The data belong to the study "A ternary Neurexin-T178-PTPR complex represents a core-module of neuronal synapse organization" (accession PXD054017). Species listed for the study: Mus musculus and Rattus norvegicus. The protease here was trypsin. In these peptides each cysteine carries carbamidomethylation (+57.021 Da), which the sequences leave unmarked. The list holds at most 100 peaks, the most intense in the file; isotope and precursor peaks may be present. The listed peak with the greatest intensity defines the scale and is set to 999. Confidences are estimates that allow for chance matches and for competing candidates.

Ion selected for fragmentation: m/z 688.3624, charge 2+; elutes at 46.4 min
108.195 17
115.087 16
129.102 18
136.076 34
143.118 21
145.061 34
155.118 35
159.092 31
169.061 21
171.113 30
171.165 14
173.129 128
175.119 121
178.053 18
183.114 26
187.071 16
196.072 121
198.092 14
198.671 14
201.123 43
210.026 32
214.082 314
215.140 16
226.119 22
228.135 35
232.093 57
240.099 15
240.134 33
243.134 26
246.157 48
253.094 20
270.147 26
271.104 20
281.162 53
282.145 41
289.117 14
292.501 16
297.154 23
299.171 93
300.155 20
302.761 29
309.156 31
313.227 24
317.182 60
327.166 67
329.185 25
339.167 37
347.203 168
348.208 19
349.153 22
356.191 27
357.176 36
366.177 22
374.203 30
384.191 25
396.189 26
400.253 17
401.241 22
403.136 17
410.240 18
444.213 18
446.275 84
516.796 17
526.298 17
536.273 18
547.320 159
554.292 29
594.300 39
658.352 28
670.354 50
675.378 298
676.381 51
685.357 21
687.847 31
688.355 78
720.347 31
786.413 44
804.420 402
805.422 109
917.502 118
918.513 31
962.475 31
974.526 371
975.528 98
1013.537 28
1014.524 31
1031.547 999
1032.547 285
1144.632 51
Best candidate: GSSLGGLQ[Deamidated]QTVTAR
Assignment confidence: 0.99
PTMs: deamidation on Q8; Chemical formula: C56H98N18O22; Monoisotopic mass: 1374.7103 Da; Intensity explained: 75%; Observed mass: 1374.710 Da
Peak assignments: 143.118 = int(LG-CO), 145.061 = b2, 171.113 = int(LG), 173.129 = int(SL-CO), 175.119 = y1, 183.114 = int(SL-H2O), 201.123 = int(SL), 214.082 = b3-H2O, 215.140 = int(LQ[Deamidated]-CO), 228.135 = int(LGG), 232.093 = b3, 243.134 = int(LQ[Deamidated]), 246.157 = y2, 300.155 = int(GLQ[Deamidated]), 327.166 = b4-H2O, 329.185 = int(QTV), 347.203 = y3, 348.208 = y3 isotope, 357.176 = int(GGLQ[Deamidated]), 384.191 = b5-H2O, 446.275 = y4, 547.320 = y5, 554.292 = b7-H2O, 658.352 = y6-NH3, 675.378 = y6, 676.381 = y6 isotope, 786.413 = y7-H2O, 804.420 = y7, 805.422 = y7 isotope, 917.502 = y8, 918.513 = y8 isotope, 974.526 = y9, 975.528 = y9 isotope, 1013.537 = y10-H2O, 1014.524 = y10-NH3, 1031.547 = y10, 1032.547 = y10 isotope, 1144.632 = y11